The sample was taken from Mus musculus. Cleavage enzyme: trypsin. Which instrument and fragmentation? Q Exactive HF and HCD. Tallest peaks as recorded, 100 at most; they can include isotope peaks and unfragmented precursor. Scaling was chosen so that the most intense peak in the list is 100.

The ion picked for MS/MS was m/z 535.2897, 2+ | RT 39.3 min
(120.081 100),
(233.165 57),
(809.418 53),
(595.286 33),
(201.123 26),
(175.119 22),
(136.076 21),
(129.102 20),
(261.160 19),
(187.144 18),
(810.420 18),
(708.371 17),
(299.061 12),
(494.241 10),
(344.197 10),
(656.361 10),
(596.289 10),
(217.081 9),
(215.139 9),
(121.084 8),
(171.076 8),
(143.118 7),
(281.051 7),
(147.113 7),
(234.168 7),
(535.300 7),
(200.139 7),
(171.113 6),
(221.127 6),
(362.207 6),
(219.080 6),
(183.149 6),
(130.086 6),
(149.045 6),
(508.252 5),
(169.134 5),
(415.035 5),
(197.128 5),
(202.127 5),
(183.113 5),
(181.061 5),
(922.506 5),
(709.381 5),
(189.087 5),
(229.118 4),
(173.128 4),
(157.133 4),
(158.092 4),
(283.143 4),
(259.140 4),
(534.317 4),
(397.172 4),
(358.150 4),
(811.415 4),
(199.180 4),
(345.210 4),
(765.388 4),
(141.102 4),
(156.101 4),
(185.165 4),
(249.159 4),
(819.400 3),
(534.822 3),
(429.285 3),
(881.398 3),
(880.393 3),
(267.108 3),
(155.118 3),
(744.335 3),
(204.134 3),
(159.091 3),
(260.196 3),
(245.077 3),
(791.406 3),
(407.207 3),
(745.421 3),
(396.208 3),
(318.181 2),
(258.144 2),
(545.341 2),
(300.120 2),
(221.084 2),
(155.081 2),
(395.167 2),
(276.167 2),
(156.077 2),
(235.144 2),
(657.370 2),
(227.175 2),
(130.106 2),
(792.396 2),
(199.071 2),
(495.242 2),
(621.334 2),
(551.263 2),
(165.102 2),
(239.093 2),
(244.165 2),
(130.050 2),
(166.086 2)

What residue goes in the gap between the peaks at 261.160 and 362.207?
Delta = 101.047; match: threonine (T) (residue mass 101.048).

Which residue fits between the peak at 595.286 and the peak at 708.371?
The gap equals 113.085 and corresponds to leucine or isoleucine (L/I), which has a residue mass of 113.084.

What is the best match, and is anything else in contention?
  FLTITSMTR, 99%

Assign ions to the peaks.
120.081 imm. F, 121.084 imm. F M+1, 158.092 y1-NH3, 171.076 internal-TS-H2O, 175.119 y1, 187.144 internal-LT-CO, 189.087 internal-TS, 197.128 internal-LT-H2O, 215.139 internal-LT, 219.080 internal-SM, 233.165 a2, 234.168 a2 M+1, 259.140 y2-NH3, 261.160 b2, 276.167 y2, 344.197 b3-H2O, 362.207 b3, 396.208 y7-H2O++, 407.207 y3, 494.241 y4, 495.242 y4 M+1, 595.286 y5, 596.289 y5 M+1, 708.371 y6, 791.406 y7-H2O, 792.396 y7-NH3, 809.418 y7, 810.420 y7 M+1, 922.506 y8